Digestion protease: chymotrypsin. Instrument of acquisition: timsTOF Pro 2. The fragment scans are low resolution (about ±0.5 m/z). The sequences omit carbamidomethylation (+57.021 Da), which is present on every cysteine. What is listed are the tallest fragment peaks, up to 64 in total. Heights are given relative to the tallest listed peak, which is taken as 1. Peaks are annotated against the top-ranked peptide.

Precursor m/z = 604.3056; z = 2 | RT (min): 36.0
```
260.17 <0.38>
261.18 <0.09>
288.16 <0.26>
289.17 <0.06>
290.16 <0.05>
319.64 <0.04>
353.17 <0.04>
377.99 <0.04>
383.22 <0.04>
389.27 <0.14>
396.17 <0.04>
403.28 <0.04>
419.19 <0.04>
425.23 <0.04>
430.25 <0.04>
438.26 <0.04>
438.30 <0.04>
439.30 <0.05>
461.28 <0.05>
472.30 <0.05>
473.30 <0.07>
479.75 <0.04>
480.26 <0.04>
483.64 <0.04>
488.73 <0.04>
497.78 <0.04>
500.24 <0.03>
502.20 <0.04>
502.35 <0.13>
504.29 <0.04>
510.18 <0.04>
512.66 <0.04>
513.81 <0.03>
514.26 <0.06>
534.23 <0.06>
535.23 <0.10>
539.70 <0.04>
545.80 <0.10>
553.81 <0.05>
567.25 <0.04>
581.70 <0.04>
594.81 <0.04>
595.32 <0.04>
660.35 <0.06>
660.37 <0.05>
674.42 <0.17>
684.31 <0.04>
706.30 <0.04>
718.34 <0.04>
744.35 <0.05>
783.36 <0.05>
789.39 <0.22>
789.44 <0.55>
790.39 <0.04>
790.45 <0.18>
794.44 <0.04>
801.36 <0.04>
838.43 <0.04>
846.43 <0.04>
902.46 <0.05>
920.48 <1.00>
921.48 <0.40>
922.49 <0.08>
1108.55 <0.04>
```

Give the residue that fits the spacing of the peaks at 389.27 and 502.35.
Observed 113.08, residue mass 113.08, matched to leucine or isoleucine (L/I).

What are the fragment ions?
260.17: a2+, 261.18: y2+, 288.16: b2+, 389.27: y3+, 419.19: b3+, 502.35: y4+, 534.23: b4+, 553.81: y9++, 595.32: prec-H2O++, 674.42: y6+, 706.30: b6+, 789.44: y7+, 790.39: y7+ M+1, 801.36: b7-H2O+, 902.46: y8-H2O+, 920.48: y8+, 921.48: y8+ M+1

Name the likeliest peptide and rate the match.
TWMDATLKEL
Posterior probability: 99%
Could also be: none in contention

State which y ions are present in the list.
y2, y3, y4, y6, y7, y8 and y9.

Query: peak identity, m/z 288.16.
What appears at m/z 288.16 is b2+, namely the first 2 residues (TW), charge 1+.

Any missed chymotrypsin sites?
Yes; the enzyme missed 2, after W2 and L7.